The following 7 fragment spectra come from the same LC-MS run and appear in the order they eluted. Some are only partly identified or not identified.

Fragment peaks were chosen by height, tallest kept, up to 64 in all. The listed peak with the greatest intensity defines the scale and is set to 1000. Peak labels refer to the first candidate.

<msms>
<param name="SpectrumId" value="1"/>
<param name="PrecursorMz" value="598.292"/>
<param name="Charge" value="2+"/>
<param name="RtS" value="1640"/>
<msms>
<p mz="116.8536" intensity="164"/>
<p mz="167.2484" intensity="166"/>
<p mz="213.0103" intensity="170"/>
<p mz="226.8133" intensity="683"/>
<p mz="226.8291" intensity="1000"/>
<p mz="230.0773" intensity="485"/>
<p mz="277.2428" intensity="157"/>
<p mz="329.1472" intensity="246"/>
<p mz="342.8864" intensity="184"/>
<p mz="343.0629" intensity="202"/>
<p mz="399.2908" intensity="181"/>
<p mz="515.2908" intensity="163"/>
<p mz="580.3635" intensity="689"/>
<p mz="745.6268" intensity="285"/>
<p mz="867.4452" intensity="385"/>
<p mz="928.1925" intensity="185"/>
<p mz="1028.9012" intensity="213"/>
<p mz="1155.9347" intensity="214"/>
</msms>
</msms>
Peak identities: no assignments
Top candidate: no confident match

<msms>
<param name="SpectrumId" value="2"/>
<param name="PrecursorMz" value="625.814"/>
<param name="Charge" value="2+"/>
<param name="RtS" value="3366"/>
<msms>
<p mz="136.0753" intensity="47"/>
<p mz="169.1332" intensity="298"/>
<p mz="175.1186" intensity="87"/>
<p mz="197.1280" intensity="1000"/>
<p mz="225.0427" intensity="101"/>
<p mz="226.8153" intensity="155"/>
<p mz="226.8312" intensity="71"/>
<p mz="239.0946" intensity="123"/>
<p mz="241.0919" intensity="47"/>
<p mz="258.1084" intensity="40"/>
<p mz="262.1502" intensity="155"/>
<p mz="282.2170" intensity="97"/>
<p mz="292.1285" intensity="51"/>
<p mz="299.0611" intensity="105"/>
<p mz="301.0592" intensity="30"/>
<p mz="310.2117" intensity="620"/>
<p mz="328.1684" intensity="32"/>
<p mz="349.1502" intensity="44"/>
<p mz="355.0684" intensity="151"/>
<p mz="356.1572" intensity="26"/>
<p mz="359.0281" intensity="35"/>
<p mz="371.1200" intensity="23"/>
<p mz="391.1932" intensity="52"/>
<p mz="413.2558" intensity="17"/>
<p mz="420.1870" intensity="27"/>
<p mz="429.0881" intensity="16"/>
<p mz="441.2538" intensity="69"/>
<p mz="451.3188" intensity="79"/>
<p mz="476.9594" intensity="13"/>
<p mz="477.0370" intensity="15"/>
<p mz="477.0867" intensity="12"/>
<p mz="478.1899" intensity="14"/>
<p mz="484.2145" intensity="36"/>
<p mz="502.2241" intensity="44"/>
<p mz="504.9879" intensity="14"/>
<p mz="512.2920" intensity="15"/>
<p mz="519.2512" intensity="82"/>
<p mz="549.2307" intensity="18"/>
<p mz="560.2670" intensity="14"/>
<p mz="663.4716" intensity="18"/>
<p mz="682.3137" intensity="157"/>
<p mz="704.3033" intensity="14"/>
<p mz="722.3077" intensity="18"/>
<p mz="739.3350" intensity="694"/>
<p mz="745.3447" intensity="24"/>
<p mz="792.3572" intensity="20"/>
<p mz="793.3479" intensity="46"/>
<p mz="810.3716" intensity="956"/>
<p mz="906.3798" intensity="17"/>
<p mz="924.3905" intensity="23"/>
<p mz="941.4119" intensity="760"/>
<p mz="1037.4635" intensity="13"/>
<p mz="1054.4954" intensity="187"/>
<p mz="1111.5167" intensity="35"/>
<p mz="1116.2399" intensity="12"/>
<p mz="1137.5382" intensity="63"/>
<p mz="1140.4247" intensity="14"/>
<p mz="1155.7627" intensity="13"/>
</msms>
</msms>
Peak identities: no assignments
Top candidate: unknown

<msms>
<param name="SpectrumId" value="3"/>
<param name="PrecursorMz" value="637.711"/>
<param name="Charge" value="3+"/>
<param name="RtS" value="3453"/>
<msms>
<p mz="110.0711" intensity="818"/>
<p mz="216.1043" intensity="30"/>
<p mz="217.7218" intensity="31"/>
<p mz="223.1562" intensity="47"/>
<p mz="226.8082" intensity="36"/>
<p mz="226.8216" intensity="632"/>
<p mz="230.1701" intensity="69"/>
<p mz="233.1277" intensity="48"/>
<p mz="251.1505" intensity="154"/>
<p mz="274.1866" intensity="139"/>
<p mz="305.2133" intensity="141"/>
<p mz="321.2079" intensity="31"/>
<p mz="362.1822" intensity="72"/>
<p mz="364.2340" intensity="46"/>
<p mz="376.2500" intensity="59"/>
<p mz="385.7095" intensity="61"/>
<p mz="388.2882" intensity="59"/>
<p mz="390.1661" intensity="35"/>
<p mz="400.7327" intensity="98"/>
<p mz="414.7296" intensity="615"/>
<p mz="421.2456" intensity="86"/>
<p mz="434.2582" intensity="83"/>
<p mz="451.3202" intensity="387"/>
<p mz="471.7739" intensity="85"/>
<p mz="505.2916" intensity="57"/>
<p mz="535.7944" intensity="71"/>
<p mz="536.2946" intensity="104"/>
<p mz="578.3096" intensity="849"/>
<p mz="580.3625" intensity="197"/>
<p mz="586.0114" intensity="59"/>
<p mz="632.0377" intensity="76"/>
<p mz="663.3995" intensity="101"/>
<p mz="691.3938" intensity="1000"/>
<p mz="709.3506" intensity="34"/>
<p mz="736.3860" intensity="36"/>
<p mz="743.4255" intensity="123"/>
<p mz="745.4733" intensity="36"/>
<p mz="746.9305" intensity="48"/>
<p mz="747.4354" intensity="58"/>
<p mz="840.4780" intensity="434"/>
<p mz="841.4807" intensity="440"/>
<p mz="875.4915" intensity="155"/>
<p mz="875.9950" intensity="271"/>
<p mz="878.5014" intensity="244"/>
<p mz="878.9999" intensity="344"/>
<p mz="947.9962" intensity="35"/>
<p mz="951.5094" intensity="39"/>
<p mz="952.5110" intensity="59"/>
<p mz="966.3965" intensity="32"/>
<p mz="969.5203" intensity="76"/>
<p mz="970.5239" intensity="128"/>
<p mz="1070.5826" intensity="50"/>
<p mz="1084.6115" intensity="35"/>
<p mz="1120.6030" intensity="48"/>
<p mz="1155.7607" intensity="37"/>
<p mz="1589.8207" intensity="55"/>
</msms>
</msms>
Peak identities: no assignments
Top candidate: none found

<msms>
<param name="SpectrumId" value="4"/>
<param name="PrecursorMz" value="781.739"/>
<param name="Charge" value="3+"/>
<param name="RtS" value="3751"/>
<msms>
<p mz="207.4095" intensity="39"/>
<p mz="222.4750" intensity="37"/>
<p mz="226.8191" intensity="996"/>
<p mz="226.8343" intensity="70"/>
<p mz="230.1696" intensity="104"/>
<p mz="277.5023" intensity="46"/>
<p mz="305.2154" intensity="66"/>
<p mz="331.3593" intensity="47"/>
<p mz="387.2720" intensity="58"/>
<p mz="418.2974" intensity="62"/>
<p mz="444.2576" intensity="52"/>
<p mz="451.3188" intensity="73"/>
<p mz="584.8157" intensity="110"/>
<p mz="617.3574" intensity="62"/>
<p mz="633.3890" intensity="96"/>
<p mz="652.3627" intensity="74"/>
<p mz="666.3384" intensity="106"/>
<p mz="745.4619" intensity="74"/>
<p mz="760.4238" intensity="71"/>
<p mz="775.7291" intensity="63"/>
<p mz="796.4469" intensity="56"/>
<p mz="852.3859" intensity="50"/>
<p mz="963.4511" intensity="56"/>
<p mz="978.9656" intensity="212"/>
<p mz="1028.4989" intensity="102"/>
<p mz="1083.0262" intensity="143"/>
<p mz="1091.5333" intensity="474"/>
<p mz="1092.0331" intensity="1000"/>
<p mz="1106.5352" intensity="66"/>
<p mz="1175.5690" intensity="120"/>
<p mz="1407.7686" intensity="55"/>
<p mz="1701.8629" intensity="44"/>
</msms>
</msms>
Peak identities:
387.2720  y3 +VLR
617.3574  y5 +TE
1175.5690  y10
666.3384  y11++ +R
963.4511  y16++
418.2974  b1 +[+304.2071]-L
633.3890  b3 +SQ
796.4469  b4 +Y
584.8157  b7++ +SER
978.9656  b14++
1028.4989  b15++ +V
775.7291  p-H2O+++
305.2154  whole tag
Top candidate: [+304.2071]-LSQYSERPSNEMTEVLR
Confidence: 0.90

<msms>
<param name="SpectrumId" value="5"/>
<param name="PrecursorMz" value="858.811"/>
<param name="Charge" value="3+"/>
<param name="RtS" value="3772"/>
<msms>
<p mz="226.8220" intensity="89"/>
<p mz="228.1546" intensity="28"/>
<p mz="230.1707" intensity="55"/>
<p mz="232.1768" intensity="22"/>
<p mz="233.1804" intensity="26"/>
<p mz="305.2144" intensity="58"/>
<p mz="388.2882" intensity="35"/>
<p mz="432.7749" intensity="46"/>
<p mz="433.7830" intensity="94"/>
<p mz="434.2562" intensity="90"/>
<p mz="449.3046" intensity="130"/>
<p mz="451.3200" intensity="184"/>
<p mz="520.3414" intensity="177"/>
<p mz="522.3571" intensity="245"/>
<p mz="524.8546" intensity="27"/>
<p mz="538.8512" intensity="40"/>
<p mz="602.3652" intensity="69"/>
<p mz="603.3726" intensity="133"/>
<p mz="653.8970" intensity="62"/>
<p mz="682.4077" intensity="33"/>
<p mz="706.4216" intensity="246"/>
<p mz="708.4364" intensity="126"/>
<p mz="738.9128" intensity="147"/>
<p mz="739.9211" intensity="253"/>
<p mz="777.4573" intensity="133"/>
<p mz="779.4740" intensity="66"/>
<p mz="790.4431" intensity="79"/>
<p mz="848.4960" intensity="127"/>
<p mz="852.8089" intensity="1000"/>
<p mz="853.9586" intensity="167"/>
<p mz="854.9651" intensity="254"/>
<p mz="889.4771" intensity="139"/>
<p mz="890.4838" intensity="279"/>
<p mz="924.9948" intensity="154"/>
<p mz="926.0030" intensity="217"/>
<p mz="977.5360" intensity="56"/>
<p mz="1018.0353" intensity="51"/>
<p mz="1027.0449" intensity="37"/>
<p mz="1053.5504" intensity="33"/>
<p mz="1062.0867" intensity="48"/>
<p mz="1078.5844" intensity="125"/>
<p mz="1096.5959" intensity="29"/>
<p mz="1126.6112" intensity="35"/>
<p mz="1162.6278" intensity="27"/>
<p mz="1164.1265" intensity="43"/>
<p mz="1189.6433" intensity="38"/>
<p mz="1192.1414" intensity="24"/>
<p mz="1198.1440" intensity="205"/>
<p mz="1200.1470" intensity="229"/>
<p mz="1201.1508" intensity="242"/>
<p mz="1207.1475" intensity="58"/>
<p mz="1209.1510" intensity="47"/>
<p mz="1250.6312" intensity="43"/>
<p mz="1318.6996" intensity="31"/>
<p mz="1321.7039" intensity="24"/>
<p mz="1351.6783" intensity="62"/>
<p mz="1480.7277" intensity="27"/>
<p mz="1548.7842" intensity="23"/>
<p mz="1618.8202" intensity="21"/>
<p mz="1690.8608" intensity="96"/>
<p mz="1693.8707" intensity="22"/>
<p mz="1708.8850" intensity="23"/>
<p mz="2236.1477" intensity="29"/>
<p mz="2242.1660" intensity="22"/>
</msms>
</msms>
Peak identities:
451.3200  y1 +K[+304.2071]
522.3571  y2 +A
708.4364  y3 +W
779.4740  y4 +A
434.2562  b1 +[+304.2071]-E
433.7830  b2++ +K[+304.2071]
538.8512  b4++ +PL
924.9948  b12-H2O++
1018.0353  b13-H2O++
1053.5504  b14-H2O++
852.8089  p-H2O+++
305.2144  whole tag
Top candidate: [+304.2071]-EK[+304.2071]PLDMGDTEAAWAK[+304.2071]
Confidence: 0.70

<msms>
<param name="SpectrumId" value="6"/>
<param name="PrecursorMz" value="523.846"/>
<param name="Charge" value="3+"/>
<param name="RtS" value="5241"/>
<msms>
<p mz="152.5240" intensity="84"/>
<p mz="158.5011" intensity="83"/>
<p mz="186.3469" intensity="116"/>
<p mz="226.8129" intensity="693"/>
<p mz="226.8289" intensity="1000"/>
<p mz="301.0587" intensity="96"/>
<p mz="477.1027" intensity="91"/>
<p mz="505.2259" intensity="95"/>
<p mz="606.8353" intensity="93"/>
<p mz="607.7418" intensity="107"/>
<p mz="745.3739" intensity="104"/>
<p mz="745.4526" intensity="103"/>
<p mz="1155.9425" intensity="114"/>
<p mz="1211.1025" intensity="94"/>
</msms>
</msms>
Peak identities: no assignments
Top candidate: no peptide assigned

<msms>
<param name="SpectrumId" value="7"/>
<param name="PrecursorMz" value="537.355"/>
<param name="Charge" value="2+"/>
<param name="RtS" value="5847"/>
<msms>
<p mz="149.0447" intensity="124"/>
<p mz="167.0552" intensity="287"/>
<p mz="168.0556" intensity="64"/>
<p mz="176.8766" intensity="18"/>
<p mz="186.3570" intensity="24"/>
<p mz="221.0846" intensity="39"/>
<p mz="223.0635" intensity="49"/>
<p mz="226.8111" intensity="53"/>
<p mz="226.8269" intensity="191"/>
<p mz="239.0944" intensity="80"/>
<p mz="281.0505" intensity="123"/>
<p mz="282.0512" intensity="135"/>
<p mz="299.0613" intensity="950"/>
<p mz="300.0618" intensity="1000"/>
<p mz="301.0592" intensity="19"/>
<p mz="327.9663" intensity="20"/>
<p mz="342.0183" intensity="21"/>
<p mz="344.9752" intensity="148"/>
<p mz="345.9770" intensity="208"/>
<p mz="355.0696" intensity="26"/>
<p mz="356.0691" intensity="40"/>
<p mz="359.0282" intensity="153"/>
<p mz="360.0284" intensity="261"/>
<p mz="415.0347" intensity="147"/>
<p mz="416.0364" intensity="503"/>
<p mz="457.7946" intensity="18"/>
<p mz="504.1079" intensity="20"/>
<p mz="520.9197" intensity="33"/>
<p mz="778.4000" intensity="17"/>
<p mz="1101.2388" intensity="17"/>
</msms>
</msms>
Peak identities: no assignments
Top candidate: unknown

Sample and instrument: Species sampled: Bdellovibrio bacteriovorus HD100. The sample: strain: HD100 and K-12 MG1655; material: cell pellet; genotype: wild type; medium: Ca/HEPES buffer. enzyme=trypsin. Tandem mass spectra were obtained on Orbitrap Fusion Lumos.